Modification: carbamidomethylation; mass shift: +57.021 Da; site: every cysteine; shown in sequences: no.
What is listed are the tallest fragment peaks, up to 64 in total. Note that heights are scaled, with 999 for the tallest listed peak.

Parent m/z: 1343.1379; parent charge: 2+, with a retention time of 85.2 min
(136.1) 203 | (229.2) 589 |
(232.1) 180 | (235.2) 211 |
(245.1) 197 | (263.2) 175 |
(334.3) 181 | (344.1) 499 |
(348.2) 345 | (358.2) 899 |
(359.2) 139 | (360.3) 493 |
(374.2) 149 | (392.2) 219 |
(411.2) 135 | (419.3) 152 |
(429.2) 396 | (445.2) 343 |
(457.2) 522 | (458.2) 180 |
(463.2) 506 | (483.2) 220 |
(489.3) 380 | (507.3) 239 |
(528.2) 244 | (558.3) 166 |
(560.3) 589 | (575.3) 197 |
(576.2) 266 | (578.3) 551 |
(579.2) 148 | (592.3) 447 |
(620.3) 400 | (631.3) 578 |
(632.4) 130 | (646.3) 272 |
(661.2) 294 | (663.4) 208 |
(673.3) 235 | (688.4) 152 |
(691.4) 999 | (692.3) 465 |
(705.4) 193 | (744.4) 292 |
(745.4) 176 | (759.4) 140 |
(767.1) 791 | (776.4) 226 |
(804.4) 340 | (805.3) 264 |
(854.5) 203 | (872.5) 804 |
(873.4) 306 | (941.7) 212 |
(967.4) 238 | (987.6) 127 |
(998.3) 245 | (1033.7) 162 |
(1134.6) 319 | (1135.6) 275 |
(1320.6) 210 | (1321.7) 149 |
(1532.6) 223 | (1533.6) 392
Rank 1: LDEVYALYADPDADFDKLAAEQGR (confident, 99%)
PTMs: none
Calculated monoisotopic mass: 2684.2606 Da
Share of listed intensity explained: 62%
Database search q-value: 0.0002
Precursor neutral mass: 2684.261 Da
Order not fixed by the main ion series: L1-D2, A9-D10, P11-D12, A13-D14, G23-R24
Labelled peaks: 691.4 b6; 358.2 b3; 872.5 y8; 767.1 y14++; 229.2 b2; 560.3 y5; 631.3 y6; 457.2 b4; 360.3 y3; 692.3 b6 M+1; 620.3 b5; 429.2 a4; 489.3 y4; 804.4 b7; 1134.6 y10; 873.4 y8 M+1; 744.4 y7; 998.3 y18++; 967.4 b8; 673.3 b6-H2O; 776.4 a7; 1532.6 y14; 941.7 y17++; 1320.6 y12; 663.4 a6; 136.1 Y immonium; 854.5 y8-H2O; 458.2 b4 M+1; 232.1 y2; 745.4 y7 M+1; 1033.7 y19++; 1321.7 y12 M+1; 359.2 b3 M+1; 632.4 y6 M+1; 987.6 y9

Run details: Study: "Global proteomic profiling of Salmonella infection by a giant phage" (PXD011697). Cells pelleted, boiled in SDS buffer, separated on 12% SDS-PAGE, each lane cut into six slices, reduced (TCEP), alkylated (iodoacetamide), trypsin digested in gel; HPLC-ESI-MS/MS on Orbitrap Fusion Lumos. The sample was digested using trypsin. Spectra from Orbitrap Fusion Lumos. Fragments were measured at unit resolution, so match them within 0.5 m/z.